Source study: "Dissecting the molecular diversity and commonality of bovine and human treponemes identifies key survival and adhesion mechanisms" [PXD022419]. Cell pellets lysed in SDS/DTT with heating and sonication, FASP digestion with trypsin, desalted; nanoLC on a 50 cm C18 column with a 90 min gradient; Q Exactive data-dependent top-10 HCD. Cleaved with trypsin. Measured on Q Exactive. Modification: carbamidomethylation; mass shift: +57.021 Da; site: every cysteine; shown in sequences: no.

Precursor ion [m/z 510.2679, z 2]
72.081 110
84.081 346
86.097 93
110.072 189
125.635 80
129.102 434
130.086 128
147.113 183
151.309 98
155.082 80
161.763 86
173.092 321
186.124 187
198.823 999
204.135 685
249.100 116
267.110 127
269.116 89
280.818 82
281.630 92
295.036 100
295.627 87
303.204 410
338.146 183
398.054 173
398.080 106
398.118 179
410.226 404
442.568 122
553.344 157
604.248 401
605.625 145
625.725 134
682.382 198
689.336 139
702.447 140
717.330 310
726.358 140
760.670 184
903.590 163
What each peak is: 204.14 y2 | 129.10 y1-H2O | 303.20 y3 | 410.23 y7++ | 604.25 b5 | 84.08 imm K-NH3 | 173.09 a2 | 717.33 b6 | 682.38 y6 | 110.07 imm H | 186.12 y2-H2O | 338.15 b3 | 147.11 y1 | 553.34 y5 | 689.34 a6 | 130.09 y1-NH3 | 267.11 internal-EH | 249.10 internal-EH-H2O | 72.08 imm V | 86.10 imm L/I
Call: AEHEHLVGK (high, 99%)
Mods: none
Elemental formula: C44H70N14O14
Calculated monoisotopic mass: 1018.5196 Da
Precursor mass error: +1.6 ppm
Cleavages seen: 7 of 8
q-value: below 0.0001